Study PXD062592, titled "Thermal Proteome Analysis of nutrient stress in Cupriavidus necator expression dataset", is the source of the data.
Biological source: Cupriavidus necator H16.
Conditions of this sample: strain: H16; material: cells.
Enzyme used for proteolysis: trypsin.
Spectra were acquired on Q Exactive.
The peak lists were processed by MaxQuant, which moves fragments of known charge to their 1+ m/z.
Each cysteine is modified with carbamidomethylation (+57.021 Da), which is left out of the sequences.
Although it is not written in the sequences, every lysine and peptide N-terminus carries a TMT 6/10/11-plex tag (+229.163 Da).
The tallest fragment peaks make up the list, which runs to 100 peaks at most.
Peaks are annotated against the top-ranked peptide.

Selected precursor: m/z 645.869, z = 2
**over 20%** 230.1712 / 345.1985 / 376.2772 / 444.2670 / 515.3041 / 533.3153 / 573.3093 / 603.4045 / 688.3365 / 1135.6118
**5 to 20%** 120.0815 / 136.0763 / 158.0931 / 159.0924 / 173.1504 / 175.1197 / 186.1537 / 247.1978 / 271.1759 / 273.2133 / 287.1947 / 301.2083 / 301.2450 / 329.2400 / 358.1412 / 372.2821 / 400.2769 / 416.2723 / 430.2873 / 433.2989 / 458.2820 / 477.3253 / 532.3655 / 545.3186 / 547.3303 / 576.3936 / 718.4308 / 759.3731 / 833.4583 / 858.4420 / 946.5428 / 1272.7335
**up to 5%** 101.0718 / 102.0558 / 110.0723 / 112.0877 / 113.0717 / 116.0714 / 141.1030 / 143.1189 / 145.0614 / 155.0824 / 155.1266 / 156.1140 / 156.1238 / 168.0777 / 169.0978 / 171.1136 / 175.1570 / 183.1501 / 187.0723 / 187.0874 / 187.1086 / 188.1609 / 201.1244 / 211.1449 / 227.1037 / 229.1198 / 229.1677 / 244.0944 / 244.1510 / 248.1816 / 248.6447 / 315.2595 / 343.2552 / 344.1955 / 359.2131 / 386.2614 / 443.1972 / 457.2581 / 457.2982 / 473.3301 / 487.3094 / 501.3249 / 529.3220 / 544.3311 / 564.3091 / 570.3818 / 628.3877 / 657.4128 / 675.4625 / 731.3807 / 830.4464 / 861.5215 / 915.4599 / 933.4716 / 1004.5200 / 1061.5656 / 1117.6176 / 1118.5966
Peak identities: y1 +K 376.2772, y2 +G 433.2989, y3 +V 532.3655, y4 +A 603.4045, y5 +D 718.4308, y6 +D 833.4583, y7 +L 946.5428, b1 +D 345.1985, b2 +L 458.2820, b3 +D 573.3093, b4 +D 688.3365, b5 +A 759.3731, b6 +V 858.4420, b7 +G 915.4599, y2-17 416.2723, a2 430.2873, a3 545.3186, a5 731.3807, a6 830.4464, intact tag 230.1712
Putative peptide: DLDDAVGK
Assignment confidence: 99%
Modified residues: only the fixed ones; Elemental formula: C50[13C]8H97N11[15N]2O19; Cleavages seen: 7 of 7; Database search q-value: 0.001; Order not fixed by the main ion series: none